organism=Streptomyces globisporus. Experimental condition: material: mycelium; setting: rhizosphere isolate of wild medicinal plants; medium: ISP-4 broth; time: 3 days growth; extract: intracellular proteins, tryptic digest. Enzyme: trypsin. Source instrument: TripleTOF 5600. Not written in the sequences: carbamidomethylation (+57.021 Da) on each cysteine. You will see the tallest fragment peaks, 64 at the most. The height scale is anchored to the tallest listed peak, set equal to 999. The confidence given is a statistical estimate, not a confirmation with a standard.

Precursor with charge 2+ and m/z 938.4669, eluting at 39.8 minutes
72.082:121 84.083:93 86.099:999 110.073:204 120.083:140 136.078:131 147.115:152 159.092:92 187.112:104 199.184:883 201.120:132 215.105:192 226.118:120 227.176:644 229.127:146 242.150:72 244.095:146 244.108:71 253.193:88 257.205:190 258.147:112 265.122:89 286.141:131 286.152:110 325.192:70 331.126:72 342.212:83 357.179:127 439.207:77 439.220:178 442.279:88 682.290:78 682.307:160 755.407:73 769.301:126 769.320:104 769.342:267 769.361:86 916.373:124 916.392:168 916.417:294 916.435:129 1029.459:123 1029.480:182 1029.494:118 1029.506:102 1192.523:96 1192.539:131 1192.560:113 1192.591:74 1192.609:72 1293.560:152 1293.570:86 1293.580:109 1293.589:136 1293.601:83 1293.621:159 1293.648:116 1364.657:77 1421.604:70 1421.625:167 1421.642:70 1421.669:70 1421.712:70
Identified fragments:
86.099: immonium L/I
120.083: immonium F
136.078: immonium Y
147.115: y1
199.184: a2
227.176: b2
244.095: internal-NE
258.147: y2-H2O
265.122: internal-TY
286.141: internal-LDG
331.126: internal-SNE
357.179: internal-LDGA
439.220: y3
682.307: y5
769.342: y6
916.417: y7
1029.494: y8
1192.560: y9
1293.601: y10
1364.657: y11
1421.669: y12
Likeliest peptide: ILLDGATYLFSNEYEK
Confidence: 99%
Other contenders: none
Chemical formula: C87H130N18O28
Mass error: -5.8 ppm
Bonds covered: 11 of 15
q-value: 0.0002
Measured neutral mass: 1874.919 Da